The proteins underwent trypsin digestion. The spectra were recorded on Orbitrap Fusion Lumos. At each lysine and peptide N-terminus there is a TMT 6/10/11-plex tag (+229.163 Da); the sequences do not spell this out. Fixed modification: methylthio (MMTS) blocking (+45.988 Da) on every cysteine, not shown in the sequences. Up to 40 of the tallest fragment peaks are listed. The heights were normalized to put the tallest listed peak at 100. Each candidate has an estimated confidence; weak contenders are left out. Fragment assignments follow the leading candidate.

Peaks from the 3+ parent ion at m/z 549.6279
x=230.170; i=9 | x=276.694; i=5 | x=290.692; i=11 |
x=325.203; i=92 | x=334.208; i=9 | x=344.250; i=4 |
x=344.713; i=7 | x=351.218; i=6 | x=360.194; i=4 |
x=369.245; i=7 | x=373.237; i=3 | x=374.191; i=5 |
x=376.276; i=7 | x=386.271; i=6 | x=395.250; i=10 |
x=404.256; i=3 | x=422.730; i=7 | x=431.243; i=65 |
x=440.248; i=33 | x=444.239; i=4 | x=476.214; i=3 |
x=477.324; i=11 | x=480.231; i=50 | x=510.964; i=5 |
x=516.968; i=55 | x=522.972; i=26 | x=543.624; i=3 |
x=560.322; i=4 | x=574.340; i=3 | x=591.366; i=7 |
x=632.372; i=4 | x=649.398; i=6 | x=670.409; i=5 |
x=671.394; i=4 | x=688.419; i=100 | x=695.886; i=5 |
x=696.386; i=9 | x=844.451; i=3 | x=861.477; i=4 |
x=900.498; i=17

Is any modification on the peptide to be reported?
Yes (phosphorylation on S4).

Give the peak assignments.
230.170 whole tag, 290.692 b3++, 325.203 b4-H3PO4++, 344.713 y4++, 374.191 b4++, 376.276 y1, 386.271 b1, 431.243 b6-H3PO4++, 477.324 y2, 480.231 b6++, 516.968 prec-H3PO4+++, 543.624 prec-H2O+++, 574.340 y3-NH3, 591.366 y3, 649.398 b4-H3PO4, 670.409 y4-H2O, 671.394 y4-NH3, 688.419 y4, 861.477 b6-H3PO4, 900.498 y6

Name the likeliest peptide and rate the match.
RPPS(+79.97)PDPNTK (confident, 99%)

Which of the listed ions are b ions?
b1, b3, b4 and b6.